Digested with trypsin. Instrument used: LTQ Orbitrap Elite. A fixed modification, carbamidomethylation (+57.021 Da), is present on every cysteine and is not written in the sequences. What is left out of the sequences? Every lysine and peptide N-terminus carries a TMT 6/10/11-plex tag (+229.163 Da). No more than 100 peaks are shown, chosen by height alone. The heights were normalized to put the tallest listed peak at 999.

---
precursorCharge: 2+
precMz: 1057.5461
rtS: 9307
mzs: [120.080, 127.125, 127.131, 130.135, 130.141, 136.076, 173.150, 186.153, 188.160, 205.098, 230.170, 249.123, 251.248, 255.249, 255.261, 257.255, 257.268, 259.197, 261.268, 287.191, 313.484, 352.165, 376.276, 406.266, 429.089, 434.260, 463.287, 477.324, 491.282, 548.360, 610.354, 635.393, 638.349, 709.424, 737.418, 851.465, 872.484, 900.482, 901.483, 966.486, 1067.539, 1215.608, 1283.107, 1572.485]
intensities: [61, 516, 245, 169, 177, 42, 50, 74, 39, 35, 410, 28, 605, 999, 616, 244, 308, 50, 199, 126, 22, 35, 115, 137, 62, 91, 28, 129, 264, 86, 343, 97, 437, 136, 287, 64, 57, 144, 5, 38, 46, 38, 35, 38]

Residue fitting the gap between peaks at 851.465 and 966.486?
The step is 115.021; aspartate (D) has residue mass 115.027 and matches it.

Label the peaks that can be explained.
376.276 [y_1], 477.324 [y_2], 548.360 [y_3], 635.393 [y_4], 851.465 [y_6], 966.486 [y_7], 1067.539 [y_8], 287.191 [b_1], 434.260 [b_2], 491.282 [b_3], 638.349 [b_4], 737.418 [b_5], 900.482 [b_6], 259.197 [a_1], 406.266 [a_2], 463.287 [a_3], 610.354 [a_4], 709.424 [a_5], 872.484 [a_6], 352.165 [FGF internal], 120.080 [immonium F], 136.076 [immonium Y], 230.170 [tag ion], 127.125 [reporter ion], 127.131 [reporter ion], 130.135 [reporter ion], 130.141 [reporter ion], 901.483 [b_6 iso1]

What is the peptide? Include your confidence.
GFGFVYFTDTDSATK [0.99]

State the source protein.
RRM domain-containing protein (A0A3Q2DX40), residues 139 to 153.

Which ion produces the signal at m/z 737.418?
m/z 737.418 = b_5; the first 5 residues (GFGFV), charge 1+.

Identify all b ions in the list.
b1, b2, b3, b4, b5 and b6.